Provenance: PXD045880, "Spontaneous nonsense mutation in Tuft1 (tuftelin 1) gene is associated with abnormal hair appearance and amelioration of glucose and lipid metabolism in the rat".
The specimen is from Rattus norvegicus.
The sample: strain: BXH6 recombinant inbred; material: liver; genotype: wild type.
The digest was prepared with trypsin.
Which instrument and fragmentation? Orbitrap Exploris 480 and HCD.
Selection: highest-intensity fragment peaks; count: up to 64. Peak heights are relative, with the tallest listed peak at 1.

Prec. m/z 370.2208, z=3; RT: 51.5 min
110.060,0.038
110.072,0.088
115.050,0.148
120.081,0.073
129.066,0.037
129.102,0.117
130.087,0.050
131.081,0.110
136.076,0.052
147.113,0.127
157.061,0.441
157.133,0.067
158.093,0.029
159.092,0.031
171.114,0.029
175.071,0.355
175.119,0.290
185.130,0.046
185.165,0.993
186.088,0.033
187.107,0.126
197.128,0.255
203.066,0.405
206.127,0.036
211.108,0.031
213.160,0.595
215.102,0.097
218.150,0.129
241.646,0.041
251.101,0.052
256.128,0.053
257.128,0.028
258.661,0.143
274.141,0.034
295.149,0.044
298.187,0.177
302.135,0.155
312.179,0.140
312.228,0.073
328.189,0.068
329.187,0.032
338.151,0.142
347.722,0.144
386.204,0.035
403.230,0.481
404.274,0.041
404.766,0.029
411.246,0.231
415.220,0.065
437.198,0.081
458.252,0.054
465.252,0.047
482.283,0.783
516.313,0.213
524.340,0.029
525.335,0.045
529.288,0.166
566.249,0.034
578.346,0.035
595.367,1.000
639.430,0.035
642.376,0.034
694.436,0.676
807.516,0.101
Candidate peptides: {"SDVIVLAVHR": "very high"}
Molecular formula: C49H85N15O14; Monoisotopic mass: 1107.6400 Da; Precursor mass error: +0.5 ppm; Explained intensity: 67%; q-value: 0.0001; Protein match: Metalloreductase STEAP4 (Steap4, Q4V8K1); Species: Rattus norvegicus; Measured neutral mass: 1107.641 Da; Order not fixed by the main ion series: S1-D2
Ion assignments:
* 110.072 = immonium H
* 157.133 = LA-CO internal
* 158.093 = y1-NH3
* 171.114 = AV internal
* 175.071 = a2
* 175.119 = y1
* 185.130 = LA internal
* 185.165 = VI-CO internal
* 187.107 = DV-CO internal
* 203.066 = b2
* 206.127 = y3++
* 213.160 = VI internal
* 215.102 = DV internal
* 241.646 = y4++
* 274.141 = a3
* 295.149 = y2-NH3
* 298.187 = y5++
* 302.135 = b3
* 312.179 = y2
* 312.228 = VIV internal
* 328.189 = DVI internal
* 347.722 = y6++
* 411.246 = y3
* 415.220 = b4
* 465.252 = y4-NH3
* 482.283 = y4
* 578.346 = y5-NH3
* 595.367 = y5
* 694.436 = y6
* 807.516 = y7